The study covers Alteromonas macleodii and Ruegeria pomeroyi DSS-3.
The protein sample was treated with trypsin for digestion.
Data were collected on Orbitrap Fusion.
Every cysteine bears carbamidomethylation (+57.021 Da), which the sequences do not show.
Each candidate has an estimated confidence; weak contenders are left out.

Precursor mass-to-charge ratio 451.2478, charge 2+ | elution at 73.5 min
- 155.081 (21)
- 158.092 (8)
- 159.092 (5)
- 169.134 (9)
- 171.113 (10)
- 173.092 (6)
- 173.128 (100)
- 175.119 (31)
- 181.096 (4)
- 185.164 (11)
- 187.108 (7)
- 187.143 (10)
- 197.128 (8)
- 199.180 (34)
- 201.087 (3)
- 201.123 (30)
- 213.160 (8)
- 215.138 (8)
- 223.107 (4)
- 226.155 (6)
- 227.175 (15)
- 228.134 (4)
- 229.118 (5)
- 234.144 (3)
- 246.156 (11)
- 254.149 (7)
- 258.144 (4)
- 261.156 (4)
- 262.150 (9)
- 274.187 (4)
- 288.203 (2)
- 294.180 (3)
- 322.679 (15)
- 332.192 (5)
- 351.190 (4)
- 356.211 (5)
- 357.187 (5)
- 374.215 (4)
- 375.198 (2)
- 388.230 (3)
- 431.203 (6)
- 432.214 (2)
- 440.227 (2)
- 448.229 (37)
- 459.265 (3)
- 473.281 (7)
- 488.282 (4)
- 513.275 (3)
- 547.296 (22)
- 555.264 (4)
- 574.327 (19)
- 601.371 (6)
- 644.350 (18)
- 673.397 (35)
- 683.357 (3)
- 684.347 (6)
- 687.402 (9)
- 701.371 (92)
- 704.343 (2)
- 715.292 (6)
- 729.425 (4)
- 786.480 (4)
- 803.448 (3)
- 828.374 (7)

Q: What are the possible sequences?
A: SLGPVWSR [0.99]

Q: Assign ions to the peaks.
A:
- internal GP, 155.081
- y1-NH3, 158.092
- imm W, 159.092
- internal PV-CO, 169.134
- internal LG, 171.113
- a2, 173.128
- y1, 175.119
- internal PV, 197.128
- b2, 201.123
- internal GPV, 254.149
- b3, 258.144
- y2, 262.150
- y5++, 322.679
- y6++, 351.190
- y3-NH3, 431.203
- internal GPVW, 440.227
- y3, 448.229
- y4, 547.296
- y5, 644.350
- y6-H2O, 683.357
- y6-NH3, 684.347
- y6, 701.371
Probable co-eluting peptide: LIVTLNAR (2+), giving b2 227.175, y2 246.156, y4 473.281, y5 574.327, y6 673.397, y7 786.480